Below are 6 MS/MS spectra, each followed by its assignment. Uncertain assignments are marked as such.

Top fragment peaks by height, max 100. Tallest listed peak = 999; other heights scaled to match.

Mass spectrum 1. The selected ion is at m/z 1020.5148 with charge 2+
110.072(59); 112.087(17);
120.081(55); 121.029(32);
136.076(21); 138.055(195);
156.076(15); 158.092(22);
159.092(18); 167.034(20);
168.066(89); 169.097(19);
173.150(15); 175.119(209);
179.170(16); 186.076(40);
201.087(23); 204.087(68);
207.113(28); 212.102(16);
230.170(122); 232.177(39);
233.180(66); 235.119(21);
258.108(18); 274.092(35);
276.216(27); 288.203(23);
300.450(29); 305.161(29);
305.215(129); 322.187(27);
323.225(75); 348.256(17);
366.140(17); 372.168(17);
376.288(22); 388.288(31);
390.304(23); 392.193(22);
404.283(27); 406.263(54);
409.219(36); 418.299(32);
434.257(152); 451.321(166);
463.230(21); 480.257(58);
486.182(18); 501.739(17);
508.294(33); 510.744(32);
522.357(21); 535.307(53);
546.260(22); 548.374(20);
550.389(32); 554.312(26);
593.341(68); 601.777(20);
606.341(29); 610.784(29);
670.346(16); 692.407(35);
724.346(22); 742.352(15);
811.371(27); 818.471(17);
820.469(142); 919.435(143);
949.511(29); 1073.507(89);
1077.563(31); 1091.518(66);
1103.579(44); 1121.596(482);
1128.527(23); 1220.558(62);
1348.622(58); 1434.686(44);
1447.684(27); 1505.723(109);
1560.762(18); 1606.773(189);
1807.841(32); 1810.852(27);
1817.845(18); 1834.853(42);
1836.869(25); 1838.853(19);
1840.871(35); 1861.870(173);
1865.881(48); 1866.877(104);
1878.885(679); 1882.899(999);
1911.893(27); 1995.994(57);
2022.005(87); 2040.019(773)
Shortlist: {"(+304.21)-ETAD(-18.01)TDTAEQVIASFR": "40%", "(+304.21)-ETADTD(-18.01)TAEQVIASFR": "40%", "(+304.21)-ETADT(-18.01)DTAEQVIASFR": "5%"}
Localization is not certain.
Species: Homo sapiens | Measured neutral mass: 2039.015 Da
Peak identities (first sequence): 2040.019 prec, 1121.596 y10, 175.119 y1, 1606.773 y15, 434.257 b1, 919.435 b6, 820.469 y7, 305.215 cleaved tag, 1505.723 y14, 1073.507 b8-H2O, 593.341 y5, 1091.518 b8, 1220.558 b9, 480.257 y4, 1348.622 b10, 120.081 immonium F, 406.263 a1, 535.307 b2, 1103.579 y10-H2O, 1434.686 y13, 409.219 y3, 692.407 y6, 949.511 y8, 305.161 y2-NH3, 606.341 b3, 322.187 y2, 1447.684 b11, 158.092 y1-NH3, 392.193 y3-NH3, 463.230 y4-NH3, 1560.762 b12, 112.087 immonium R-NH3

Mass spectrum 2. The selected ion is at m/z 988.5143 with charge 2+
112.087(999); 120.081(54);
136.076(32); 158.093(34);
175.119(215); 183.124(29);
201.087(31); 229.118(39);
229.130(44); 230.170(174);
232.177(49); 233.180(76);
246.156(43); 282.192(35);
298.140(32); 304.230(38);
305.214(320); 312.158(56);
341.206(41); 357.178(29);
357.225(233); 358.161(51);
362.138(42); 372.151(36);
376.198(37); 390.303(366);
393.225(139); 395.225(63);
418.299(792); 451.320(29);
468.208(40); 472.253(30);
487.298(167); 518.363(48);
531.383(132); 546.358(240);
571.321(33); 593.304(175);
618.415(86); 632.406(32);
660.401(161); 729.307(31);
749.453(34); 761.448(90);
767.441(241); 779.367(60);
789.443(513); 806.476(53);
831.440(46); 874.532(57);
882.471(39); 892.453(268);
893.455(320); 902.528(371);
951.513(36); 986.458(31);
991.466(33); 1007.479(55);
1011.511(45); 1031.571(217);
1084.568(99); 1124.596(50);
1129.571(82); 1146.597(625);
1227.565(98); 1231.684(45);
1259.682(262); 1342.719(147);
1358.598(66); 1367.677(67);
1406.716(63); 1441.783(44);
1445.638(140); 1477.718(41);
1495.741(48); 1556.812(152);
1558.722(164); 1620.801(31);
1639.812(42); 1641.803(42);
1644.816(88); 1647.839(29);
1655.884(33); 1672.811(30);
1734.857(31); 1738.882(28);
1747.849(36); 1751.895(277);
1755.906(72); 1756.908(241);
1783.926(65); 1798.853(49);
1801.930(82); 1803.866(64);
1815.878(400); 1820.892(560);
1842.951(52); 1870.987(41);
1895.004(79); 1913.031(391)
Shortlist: {"(+304.21)-LISMGYDLGEAEFAR": "99%"}
Mods: a TMTpro tag on the N-terminus | Intensity explained: 35% | Species: Homo sapiens | Measured neutral mass: 1975.014 Da | Termini: one end was not made by the enzyme | Order not fixed by the main ion series: G9-E10, A11-E12
Peak identities: 112.087 immonium R-NH3, 418.299 b1, 390.303 a1, 305.214 cleaved tag, 892.453 y8, 175.119 y1, 593.304 y5, 1558.722 y14, 1445.638 y13, 393.225 y3, 531.383 b2, 1084.568 b7, 1227.565 y11, 618.415 b3, 1358.598 y12, 779.367 y7, 1007.479 y9, 120.081 immonium F, 806.476 b5, 229.130 y2-NH3, 246.156 y2, 376.198 y3-NH3, 749.453 b4, 158.093 y1-NH3, 136.076 immonium Y

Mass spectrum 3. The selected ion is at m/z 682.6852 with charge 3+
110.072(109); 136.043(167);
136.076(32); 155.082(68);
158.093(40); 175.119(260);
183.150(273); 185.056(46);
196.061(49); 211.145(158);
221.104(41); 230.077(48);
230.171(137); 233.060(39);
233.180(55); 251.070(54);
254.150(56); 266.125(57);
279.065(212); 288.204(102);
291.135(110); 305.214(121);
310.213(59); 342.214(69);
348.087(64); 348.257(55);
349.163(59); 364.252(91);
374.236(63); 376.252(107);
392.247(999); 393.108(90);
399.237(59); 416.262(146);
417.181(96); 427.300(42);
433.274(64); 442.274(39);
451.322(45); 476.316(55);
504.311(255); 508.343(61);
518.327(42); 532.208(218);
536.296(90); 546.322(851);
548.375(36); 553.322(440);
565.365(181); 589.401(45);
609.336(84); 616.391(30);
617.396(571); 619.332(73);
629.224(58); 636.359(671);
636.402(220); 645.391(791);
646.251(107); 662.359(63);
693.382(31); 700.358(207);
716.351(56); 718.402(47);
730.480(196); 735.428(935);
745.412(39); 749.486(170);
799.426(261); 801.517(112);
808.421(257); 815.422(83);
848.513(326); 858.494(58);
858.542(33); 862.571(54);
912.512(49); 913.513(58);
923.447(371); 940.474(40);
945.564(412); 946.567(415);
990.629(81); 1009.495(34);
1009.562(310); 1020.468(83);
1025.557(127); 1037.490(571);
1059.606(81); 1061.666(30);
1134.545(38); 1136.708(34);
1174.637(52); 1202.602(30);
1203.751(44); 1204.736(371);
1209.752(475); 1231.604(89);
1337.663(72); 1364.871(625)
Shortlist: {"(+304.21)-SPGVM(+31.99)DNPLVM(+15.99)HQLR": "90%"}
Mods: a TMTpro tag on the N-terminus, dioxidation on M5 and oxidation on M11 | Intensity explained: 63% | Species: Homo sapiens | Measured neutral mass: 2045.034 Da | Order not fixed by the main ion series: P2-G3
Peak identities: 392.247 b1, 735.428 y6-CH4SO, 546.322 b3, 645.391 b4, 636.359 y5-CH4SO, 1037.490 b7, 617.396 a4, 553.322 y4, 946.567 y8-CH4SO M+1, 945.564 y8-CH4SO, 923.447 b6, 848.513 y7-CH4SO, 1009.562 y8, 799.426 y6, 175.119 y1, 808.421 b5, 532.208 PGVM(+31.99)D internal, 700.358 y5, 416.262 y3, 305.214 cleaved tag, 110.072 immonium H, 646.251 PGVM(+31.99)DN internal, 288.204 y2, 417.181 PGVM(+31.99) internal, 364.252 a1, 536.296 y4-NH3, 393.108 M(+31.99)DN internal, 1020.468 b7-NH3, 1059.606 y9-CH4SO, 1337.663 y11-CH4SO, 310.213 PLV internal, 399.237 y3-NH3, 254.150 PGV internal, 1174.637 y10-CH4SO, 912.512 y7, 518.327 a3, 158.093 y1-NH3, 1134.545 b8, 1009.495 a7

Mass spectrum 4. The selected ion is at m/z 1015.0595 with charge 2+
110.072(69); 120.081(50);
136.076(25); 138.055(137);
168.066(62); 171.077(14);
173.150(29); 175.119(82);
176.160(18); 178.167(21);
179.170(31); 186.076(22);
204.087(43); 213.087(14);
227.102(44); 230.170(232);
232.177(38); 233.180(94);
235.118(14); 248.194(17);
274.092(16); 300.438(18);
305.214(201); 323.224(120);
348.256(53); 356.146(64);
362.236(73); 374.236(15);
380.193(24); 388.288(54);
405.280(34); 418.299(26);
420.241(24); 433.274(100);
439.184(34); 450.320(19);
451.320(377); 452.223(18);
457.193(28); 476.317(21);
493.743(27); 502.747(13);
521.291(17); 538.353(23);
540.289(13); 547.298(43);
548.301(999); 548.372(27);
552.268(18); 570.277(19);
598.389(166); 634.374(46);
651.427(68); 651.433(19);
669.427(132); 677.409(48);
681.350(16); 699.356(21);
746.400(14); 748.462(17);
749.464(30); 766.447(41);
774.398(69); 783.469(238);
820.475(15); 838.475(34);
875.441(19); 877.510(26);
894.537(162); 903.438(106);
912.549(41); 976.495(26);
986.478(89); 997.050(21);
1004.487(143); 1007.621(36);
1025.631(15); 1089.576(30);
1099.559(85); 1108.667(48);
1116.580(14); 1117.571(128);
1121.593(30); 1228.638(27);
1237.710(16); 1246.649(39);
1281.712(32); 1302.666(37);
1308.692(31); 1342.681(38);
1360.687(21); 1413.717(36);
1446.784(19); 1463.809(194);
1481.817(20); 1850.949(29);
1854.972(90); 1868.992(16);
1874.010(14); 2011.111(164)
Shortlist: no confident match
Measured neutral mass: 2028.104 Da

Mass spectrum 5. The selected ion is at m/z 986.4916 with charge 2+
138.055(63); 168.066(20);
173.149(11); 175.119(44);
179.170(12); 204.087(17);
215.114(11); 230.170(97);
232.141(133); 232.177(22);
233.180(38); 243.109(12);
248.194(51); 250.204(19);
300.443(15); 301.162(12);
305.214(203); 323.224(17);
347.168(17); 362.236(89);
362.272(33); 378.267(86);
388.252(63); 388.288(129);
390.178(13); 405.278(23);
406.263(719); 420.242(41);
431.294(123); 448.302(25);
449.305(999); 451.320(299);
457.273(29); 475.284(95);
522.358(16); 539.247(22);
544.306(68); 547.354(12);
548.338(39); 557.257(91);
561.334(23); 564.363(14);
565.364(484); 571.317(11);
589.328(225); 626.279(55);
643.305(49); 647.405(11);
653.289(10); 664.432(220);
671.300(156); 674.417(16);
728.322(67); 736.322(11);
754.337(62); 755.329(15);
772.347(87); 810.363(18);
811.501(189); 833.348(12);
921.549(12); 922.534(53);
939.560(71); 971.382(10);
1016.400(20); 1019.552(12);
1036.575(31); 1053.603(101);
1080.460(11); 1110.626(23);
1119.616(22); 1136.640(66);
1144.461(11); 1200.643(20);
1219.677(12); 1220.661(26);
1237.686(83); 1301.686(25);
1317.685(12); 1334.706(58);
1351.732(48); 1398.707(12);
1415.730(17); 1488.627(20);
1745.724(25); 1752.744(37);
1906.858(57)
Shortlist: {"[+304.2071]-TC[+47.9847]NTM[+15.9949]NQFVNK[+304.2071]": "40%"}
Measured neutral mass: 1970.969 Da
Peak identities: 406.263 b1, 565.364 y2, 451.320 y1, 664.432 y3, 305.214 cleaved tag, 811.501 y4, 671.300 b3, 1053.603 y6, 557.257 b2, 772.347 b4, 378.267 a1, 1237.686 y8-CH4SO, 939.560 y5, 1136.640 y7-CH4SO, 754.337 b4-H2O, 922.534 y5-NH3, 643.305 a3, 1351.732 y9-CH4SO, 548.338 y2-NH3, 1036.575 y6-NH3, 1301.686 y8, 539.247 b2-H2O, 1016.400 b6-NH3, 1200.643 y7, 1415.730 y9, 755.329 b4-NH3, 390.178 NQF internal, 1398.707 y9-NH3, 547.354 y2-H2O, 243.109 NQ internal, 1144.461 b7-NH3, 647.405 y3-NH3, 215.114 NQ-CO internal, 653.289 b3-H2O

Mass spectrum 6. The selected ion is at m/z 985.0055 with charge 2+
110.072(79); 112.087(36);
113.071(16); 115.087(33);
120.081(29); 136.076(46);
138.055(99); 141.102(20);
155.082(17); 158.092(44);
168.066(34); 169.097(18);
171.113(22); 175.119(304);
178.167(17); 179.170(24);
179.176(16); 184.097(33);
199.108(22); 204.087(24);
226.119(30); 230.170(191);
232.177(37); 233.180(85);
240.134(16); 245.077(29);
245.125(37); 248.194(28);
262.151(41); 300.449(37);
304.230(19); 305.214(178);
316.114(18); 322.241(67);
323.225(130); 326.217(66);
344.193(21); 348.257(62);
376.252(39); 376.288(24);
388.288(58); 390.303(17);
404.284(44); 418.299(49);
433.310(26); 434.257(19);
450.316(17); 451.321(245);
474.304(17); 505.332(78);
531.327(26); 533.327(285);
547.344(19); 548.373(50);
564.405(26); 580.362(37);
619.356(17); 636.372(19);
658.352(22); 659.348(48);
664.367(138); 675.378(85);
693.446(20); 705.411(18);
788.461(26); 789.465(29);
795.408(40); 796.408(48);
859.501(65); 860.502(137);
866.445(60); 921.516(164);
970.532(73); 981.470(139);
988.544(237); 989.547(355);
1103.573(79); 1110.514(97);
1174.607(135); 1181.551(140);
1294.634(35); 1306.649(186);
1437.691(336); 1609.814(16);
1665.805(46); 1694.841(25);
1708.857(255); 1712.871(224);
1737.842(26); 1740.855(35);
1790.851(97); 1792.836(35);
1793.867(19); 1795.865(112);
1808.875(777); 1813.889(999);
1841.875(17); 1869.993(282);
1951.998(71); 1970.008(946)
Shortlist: {"(+304.21)-K(+100.02)MMADEALGSGLVSR": "90%"}
Mods: a TMTpro tag on the N-terminus and succinylation on K1 | Intensity explained: 25% | Species: Homo sapiens | Measured neutral mass: 1967.996 Da | Order not fixed by the main ion series: G9-S10, L12-V13
Peak identities: 175.119 y1, 533.327 b1, 988.544 y10, 305.214 cleaved tag, 1181.551 b7, 981.470 b5, 664.367 b2, 1174.607 y12, 1110.514 b6, 675.378 y7, 1103.573 y11, 505.332 a1, 970.532 y10-H2O, 859.501 y9, 866.445 b4, 158.092 y1-NH3, 262.151 y2, 795.408 b3, 245.125 y2-NH3, 112.087 immonium R-NH3, 1294.634 b8, 788.461 y8, 531.327 y5, 658.352 y7-NH3, 344.193 y3-NH3, 636.372 a2, 316.114 ADE internal, 474.304 y4

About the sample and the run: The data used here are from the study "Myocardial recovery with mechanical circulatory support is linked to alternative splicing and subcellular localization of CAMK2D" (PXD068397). The analysed material came from Homo sapiens. Heart tissue reduced/alkylated (TCEP, chloroacetamide), SP3 Lys-C/trypsin digestion, TiO2 then Fe-NTA phosphopeptide enrichment, TMTpro labelling, high-pH reversed-phase fractionation into 12 fractions, nanoLC C18 on Q Exactive HF-X, DDA top15 HCD. The proteins were cleaved with trypsin. Spectrometer: Q Exactive HF-X. Note that fragments of known charge are reported as if singly charged.